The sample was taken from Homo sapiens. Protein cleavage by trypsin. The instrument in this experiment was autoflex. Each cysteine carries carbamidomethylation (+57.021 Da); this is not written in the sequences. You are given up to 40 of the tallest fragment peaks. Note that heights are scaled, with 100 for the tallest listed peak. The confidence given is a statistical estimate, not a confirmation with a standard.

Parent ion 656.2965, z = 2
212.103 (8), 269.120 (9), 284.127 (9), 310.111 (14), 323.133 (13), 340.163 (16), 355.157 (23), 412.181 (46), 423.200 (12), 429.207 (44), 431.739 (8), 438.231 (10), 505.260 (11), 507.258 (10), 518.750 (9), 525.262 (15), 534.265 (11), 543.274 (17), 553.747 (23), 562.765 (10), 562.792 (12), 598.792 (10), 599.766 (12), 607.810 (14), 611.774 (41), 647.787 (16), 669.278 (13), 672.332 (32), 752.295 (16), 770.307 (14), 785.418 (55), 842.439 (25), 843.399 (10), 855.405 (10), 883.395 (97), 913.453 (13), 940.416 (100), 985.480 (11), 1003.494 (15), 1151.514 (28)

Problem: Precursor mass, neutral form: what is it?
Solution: Neutral mass: 1310.578 Da; formula: (m/z − 1.00728) × 2.

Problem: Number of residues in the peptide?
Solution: 12 residues long.

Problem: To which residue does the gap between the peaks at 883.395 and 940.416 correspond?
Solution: Here the gap is 57.021, a match for glycine (G) with its residue mass of 57.021.

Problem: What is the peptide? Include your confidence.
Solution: KT(ph)PESFLGPNAA [0.95]

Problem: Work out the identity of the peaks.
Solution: int(PN) 212.103; b2 310.111; y4-NH3 355.157; y5-NH3 412.181; y5 429.207; b4-H3PO4 438.231; b5-H3PO4 525.262; b11-H3PO4++ 562.792; b11++ 611.774; precursor-NH3++ 647.787; b6-H3PO4 672.332; b6-H2O 752.295; b6 770.307; b7-H3PO4 785.418; b8-H3PO4 842.439; b7 883.395; b8 940.416; y10-NH3 985.480; b10 1151.514

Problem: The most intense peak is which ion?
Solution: At m/z 940.416: b8, corresponding to the first 8 residues (KTPESFLG), charge 1+.

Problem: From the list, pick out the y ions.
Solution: y5.

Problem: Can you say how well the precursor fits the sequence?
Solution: Using the theoretical m/z of 656.3027, one obtains an error of -9.4 ppm.